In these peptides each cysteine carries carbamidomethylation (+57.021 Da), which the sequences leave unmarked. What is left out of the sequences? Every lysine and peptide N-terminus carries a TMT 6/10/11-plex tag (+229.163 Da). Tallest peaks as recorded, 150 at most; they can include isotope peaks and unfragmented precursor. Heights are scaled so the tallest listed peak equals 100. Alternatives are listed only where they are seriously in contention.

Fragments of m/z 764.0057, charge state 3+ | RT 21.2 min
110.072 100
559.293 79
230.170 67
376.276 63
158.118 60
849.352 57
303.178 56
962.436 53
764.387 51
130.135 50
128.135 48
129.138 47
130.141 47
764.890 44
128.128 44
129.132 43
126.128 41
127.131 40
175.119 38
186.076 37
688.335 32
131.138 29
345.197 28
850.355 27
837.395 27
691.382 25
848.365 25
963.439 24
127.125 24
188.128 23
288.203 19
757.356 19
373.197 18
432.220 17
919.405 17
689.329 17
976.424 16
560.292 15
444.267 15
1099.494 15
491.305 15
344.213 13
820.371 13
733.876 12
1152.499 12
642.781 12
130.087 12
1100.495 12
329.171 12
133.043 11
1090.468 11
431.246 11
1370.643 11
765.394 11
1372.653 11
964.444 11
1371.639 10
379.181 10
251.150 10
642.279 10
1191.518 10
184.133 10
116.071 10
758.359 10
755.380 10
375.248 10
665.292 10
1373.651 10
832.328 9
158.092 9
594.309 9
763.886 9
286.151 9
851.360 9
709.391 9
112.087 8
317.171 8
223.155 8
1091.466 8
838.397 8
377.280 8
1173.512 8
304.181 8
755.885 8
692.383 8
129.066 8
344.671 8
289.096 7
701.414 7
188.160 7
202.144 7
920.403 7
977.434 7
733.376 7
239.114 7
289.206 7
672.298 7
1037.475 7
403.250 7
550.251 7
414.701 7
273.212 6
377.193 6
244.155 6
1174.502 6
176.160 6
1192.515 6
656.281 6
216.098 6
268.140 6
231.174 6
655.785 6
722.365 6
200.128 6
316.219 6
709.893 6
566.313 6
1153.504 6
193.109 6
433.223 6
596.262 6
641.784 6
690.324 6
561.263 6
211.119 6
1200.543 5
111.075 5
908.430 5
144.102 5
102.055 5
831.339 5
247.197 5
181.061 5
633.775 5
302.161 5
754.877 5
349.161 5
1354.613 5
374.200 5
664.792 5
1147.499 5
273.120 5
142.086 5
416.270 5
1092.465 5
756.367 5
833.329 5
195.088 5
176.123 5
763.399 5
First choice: DVDECAGNTHLCQEEQR (99%)
Modified residues: only the fixed ones | Elemental formula: C87[13C]4H145N28[15N]O36S2 | Error: -0.0 ppm | Bond coverage: 15 of 16 | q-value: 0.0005 | From protein: Hemicentin-2 (Hmcn2, A2AJ76) | Residues: 4709-4725 | Protein's organism: Mus musculus | Precursor neutral mass: 2288.995 Da
Labelled peaks:
mz,ion
102.055,E immonium
110.072,H immonium
111.075,H immonium isotope
112.087,R-17 immonium
126.128,reporter
127.125,reporter
127.131,reporter
128.128,reporter
128.135,reporter
129.066,internal-AG
129.132,reporter
129.138,reporter
130.135,reporter
130.141,reporter
131.138,reporter
133.043,C(cam) immonium
158.092,y1-17
175.119,y1
176.123,y1 isotope
211.119,internal-TH-28
216.098,internal-NT
223.155,internal-HL-28
230.170,intact tag
231.174,intact tag isotope
239.114,internal-TH
251.150,internal-HL
273.120,internal-GNT
286.151,y2-17
289.096,internal-CQ
303.178,y2
304.181,y2 isotope
345.197,b1
416.270,a2
432.220,y3
433.223,y3 isotope
444.267,b2
550.251,y8^2+
559.293,b3
560.292,b3 isotope
561.263,y4
655.785,b10-18^2+
656.281,b10-17^2+
664.792,b10^2+
672.298,y5-17
688.335,b4
820.371,a5
831.339,y6-18
832.328,y6-17
833.329,y6-17 isotope
848.365,b5
849.352,y6
850.355,y6 isotope
851.360,y6 2nd isotope
919.405,b6
920.403,b6 isotope
962.436,y7
963.439,y7 isotope
964.444,y7 2nd isotope
976.424,b7
977.434,b7 isotope
1090.468,b8
1091.466,b8 isotope
1092.465,b8 2nd isotope
1099.494,y8
1100.495,y8 isotope
1173.512,b9-18
1191.518,b9
1192.515,b9 isotope
1200.543,y9
Likely co-fragmented peptide: NSYQDAEDK (2+, m/z 764.39): y1 376.276, b2 431.246, y2 491.305, b3 594.309, y4 691.382, b4 722.365, b5 837.395, b6 908.430, b7 1037.475, b8 1152.499

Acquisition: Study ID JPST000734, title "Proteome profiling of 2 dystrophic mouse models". The sample was prepared from Mus musculus. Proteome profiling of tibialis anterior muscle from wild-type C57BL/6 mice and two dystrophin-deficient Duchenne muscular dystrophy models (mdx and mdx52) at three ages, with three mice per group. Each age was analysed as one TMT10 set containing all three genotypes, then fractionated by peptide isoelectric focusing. For digestion, trypsin was used. Fragment spectra were generated by HCD and measured on Q Exactive.